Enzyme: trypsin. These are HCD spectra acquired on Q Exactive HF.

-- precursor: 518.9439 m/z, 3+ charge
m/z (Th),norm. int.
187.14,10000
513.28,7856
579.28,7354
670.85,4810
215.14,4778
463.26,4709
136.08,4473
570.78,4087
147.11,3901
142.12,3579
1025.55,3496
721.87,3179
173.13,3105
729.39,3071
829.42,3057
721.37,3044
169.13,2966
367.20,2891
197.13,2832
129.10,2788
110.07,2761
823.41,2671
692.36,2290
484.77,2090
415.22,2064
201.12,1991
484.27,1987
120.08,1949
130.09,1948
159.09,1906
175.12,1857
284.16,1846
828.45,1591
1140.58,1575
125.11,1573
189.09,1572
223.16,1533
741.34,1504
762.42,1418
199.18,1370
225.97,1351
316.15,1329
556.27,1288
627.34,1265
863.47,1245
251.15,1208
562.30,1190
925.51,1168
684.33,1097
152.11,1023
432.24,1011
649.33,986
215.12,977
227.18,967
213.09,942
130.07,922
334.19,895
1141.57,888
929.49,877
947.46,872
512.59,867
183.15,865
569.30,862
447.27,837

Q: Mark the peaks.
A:
ion	m/z
a2	187.14
y9++	513.28
y5	579.28
y12++	670.85
b2	215.14
immonium Y	136.08
y10++	570.78
y1	147.11
y9	1025.55
y13++ 13C	721.87
internal SL-CO	173.13
y7	829.42
y13++	721.37
y3	367.20
b2-H2O	197.13
y1-H2O	129.10
immonium H	110.07
y6	692.36
y7++	415.22
internal SL	201.12
y1-NH3	130.09
b3-H2O	284.16
y10	1140.58
internal TS	189.09
internal HI-CO	223.16
internal SLD	316.15
b6	627.34
b8	863.47
internal HI	251.15
b8++	432.24
internal DP	213.09
internal PVH	334.19
internal PVHI	447.27

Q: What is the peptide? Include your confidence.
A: LTSLDPVHIPDGYK [99%]

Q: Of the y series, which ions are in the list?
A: y1, y3, y5, y6, y7, y9, y10, y12 and y13.

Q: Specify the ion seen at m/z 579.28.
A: m/z 579.28 represents y5, namely the last 5 residues (PDGYK), charge 1+.

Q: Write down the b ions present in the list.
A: b2, b6 and b8.

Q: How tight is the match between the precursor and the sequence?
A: Error +0.6 ppm vs. calculated m/z 518.9436.